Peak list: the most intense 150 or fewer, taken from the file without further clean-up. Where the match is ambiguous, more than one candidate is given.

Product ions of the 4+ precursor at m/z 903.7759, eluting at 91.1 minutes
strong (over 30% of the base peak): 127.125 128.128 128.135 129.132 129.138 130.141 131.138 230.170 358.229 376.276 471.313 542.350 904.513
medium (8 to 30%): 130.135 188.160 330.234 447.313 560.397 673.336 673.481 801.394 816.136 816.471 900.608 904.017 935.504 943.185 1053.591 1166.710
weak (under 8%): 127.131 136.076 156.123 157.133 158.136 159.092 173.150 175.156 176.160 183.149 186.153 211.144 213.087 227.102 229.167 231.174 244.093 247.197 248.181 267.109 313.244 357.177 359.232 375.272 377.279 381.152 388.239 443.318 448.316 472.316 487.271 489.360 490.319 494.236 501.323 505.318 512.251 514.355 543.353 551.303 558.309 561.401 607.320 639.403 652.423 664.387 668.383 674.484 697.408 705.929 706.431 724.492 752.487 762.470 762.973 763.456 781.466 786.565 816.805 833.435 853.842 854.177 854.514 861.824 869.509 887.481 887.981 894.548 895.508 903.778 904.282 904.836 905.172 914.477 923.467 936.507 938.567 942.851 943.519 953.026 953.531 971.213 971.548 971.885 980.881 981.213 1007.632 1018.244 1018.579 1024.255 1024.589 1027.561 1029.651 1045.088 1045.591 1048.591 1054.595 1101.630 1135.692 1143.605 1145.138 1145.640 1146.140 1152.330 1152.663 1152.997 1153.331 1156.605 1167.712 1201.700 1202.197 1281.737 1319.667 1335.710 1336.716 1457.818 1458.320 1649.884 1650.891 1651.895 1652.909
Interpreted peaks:
m/z 376.276: y1
m/z 447.313: y2
m/z 560.397: y3
m/z 673.481: y4
m/z 786.565: y5
m/z 900.608: y6
m/z 1029.651: y7
m/z 1166.710: y8
m/z 1281.737: y9
m/z 1045.088: y14^2
m/z 1101.630: y15^2
m/z 853.842: y16^3
m/z 1024.255: y20^3
m/z 358.229: b1
m/z 471.313: b2
m/z 542.350: b3
m/z 639.403: b4
m/z 752.487: b5
m/z 938.567: b6
m/z 1053.591: b7
m/z 705.929: b8^2
m/z 762.470: b9^2
m/z 816.136: b15^3
m/z 861.824: b16^3
m/z 942.851: b18^3
m/z 1018.244: b20^3
m/z 330.234: a1
m/z 443.318: a2
m/z 514.355: a3
m/z 724.492: a5
m/z 903.778: parent^4
m/z 183.149: PI-28 internal
m/z 211.144: PI internal
m/z 244.093: EN internal
m/z 267.109: HE internal
m/z 357.177: ENI internal
m/z 381.152: HEN internal
m/z 494.236: HENI internal
m/z 512.251: PIWD internal
m/z 869.509: PIWDK[TMT6plex] internal
m/z 136.076: Y immonium
m/z 159.092: W immonium
m/z 230.170: intact tag
m/z 127.125: tag reporter
m/z 127.131: tag reporter
m/z 128.128: tag reporter
m/z 128.135: tag reporter
m/z 129.132: tag reporter
m/z 129.138: tag reporter
m/z 130.135: tag reporter
m/z 130.141: tag reporter
m/z 131.138: tag reporter
m/z 231.174: intact tag isotope
m/z 359.232: b1 isotope
m/z 377.279: y1 isotope
m/z 448.316: y2 isotope
m/z 472.316: b2 isotope
m/z 543.353: b3 isotope
m/z 561.401: y3 isotope
m/z 674.484: y4 isotope
m/z 706.431: b8^2 isotope
m/z 762.973: b9^2 isotope
m/z 816.471: b15^3 isotope
m/z 816.805: b15^3 2nd isotope
m/z 854.177: y16^3 isotope
m/z 854.514: y16^3 2nd isotope
m/z 943.185: b18^3 isotope
m/z 943.519: b18^3 2nd isotope
m/z 1018.579: b20^3 isotope
m/z 1024.589: y20^3 isotope
m/z 1045.591: y14^2 isotope
m/z 1054.595: b7 isotope
m/z 1167.712: y8 isotope
Candidates, best first:
1. [TMT6plex]-QLAPIWDK[TMT6plex]LGETYK[TMT6plex]DHENIIIAK[TMT6plex] (prob. 0.99)
Theoretical neutral mass: 3611.0898 Da
Matched intensity: 77%
Backbone bonds with an ion: 18 of 22
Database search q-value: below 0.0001
Source protein: Protein disulfide-isomerase (P4hb, P09103)
Measured neutral mass: 3611.074 Da

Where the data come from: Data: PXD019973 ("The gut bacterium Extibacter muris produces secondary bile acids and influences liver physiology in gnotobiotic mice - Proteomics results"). Biological source: Mus musculus. Sample details: material: liver. For digestion, trypsin was used. Run on Q Exactive HF.